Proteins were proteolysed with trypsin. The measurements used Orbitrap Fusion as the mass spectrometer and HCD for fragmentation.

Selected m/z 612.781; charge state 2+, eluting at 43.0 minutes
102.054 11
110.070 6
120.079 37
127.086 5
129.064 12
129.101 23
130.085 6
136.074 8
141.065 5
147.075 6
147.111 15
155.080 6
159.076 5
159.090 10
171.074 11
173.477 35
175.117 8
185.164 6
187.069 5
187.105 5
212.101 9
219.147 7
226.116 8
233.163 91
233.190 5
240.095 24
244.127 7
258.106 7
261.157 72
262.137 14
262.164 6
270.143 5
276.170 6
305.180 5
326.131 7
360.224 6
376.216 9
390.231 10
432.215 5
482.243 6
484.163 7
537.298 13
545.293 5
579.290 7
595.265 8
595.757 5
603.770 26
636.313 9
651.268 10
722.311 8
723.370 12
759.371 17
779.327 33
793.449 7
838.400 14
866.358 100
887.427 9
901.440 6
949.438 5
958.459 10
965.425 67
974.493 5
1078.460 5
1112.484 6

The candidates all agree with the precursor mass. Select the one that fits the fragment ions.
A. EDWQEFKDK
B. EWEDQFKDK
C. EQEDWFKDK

Which one? C, EQEDWFKDK. Compare the matched b and y ions: 5 for A, 5 for B and 7 for C.

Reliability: secure
Annotated peaks: 102.054 a1 | 120.079 imm. F | 129.101 y1-H2O | 130.085 y1-NH3 | 147.111 y1 | 159.090 imm. W | 240.095 b2-H2O | 244.127 y2-H2O | 258.106 b2 | 262.137 y2 | 390.231 y3 | 484.163 b4-H2O | 537.298 y4 | 603.770 p-H2O++ | 723.370 y5 | 838.400 y6 | 949.438 y7-H2O
Probably mixed in: LFVSGAC(+57.02)DASAK [z=2] - 261.157 b2 | 305.180 y3 | 360.224 b3 | 376.216 y4 | 651.268 y6 | 722.311 y7 | 779.327 y8 | 866.358 y9 | 965.425 y10